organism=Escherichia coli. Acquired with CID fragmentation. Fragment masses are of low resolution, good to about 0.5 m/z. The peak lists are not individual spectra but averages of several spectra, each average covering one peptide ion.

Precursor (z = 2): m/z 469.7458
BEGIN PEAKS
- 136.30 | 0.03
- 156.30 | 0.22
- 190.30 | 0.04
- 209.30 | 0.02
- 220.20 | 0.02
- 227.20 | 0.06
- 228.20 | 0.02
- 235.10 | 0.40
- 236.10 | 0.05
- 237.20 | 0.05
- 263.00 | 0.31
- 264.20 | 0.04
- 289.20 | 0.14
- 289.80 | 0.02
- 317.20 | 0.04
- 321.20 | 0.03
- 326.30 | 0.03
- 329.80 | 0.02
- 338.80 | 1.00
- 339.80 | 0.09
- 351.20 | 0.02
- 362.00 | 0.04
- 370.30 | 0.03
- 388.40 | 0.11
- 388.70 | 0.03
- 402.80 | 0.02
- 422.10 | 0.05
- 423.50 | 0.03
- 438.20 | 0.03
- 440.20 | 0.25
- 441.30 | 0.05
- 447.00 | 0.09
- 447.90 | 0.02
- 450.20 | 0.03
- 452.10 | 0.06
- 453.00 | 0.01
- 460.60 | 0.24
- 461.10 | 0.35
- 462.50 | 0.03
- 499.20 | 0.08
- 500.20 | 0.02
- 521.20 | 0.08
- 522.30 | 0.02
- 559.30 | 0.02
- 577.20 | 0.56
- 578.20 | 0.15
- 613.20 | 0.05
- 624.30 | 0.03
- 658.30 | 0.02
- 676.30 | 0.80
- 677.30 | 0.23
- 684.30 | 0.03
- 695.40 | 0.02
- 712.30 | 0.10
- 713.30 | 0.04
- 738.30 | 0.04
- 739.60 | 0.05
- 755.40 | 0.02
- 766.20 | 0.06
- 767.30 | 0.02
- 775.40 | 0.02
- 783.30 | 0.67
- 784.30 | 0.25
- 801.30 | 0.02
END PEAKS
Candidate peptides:
1. YVVHNVAH (secure)
Molecular formula: C43H63N13O11
Monoisotopic mass: 937.4770 Da
Explained intensity: 75%
Bonds covered: 7 of 7
From protein: Glutamine synthetase (glnA, P0A9C5)
Residues the ladder does not order: none
Matched peaks:
BEGIN PEAKS
- 136.30 | 0.03 [none]
- 156.30 | 0.22 [none]
- 190.30 | 0.04 [none]
- 209.30 | 0.02 [none]
- 220.20 | 0.02 [none]
- 227.20 | 0.06 [y2]
- 228.20 | 0.02 [none]
- 235.10 | 0.40 [a2]
- 236.10 | 0.05 [none]
- 237.20 | 0.05 [none]
- 263.00 | 0.31 [b2]
- 264.20 | 0.04 [none]
- 289.20 | 0.14 [y5(2+)]
- 289.80 | 0.02 [none]
- 317.20 | 0.04 [none]
- 321.20 | 0.03 [none]
- 326.30 | 0.03 [none]
- 329.80 | 0.02 [none]
- 338.80 | 1.00 [y6(2+)]
- 339.80 | 0.09 [none]
- 351.20 | 0.02 [none]
- 362.00 | 0.04 [none]
- 370.30 | 0.03 [none]
- 388.40 | 0.11 [y7(2+)]
- 388.70 | 0.03 [none]
- 402.80 | 0.02 [none]
- 422.10 | 0.05 [none]
- 423.50 | 0.03 [none]
- 438.20 | 0.03 [none]
- 440.20 | 0.25 [y4]
- 441.30 | 0.05 [y4 iso1]
- 447.00 | 0.09 [none]
- 447.90 | 0.02 [none]
- 450.20 | 0.03 [none]
- 452.10 | 0.06 [none]
- 453.00 | 0.01 [none]
- 460.60 | 0.24 [none]
- 461.10 | 0.35 [parent-H2O(2+)]
- 462.50 | 0.03 [none]
- 499.20 | 0.08 [b4]
- 500.20 | 0.02 [b4 iso1]
- 521.20 | 0.08 [none]
- 522.30 | 0.02 [none]
- 559.30 | 0.02 [none]
- 577.20 | 0.56 [y5]
- 578.20 | 0.15 [y5 iso1]
- 613.20 | 0.05 [b5]
- 624.30 | 0.03 [none]
- 658.30 | 0.02 [y6-H2O]
- 676.30 | 0.80 [y6]
- 677.30 | 0.23 [y6 iso1]
- 684.30 | 0.03 [a6]
- 695.40 | 0.02 [none]
- 712.30 | 0.10 [b6]
- 713.30 | 0.04 [b6 iso1]
- 738.30 | 0.04 [none]
- 739.60 | 0.05 [none]
- 755.40 | 0.02 [none]
- 766.20 | 0.06 [none]
- 767.30 | 0.02 [none]
- 775.40 | 0.02 [none]
- 783.30 | 0.67 [b7]
- 784.30 | 0.25 [b7 iso1]
- 801.30 | 0.02 [none]
END PEAKS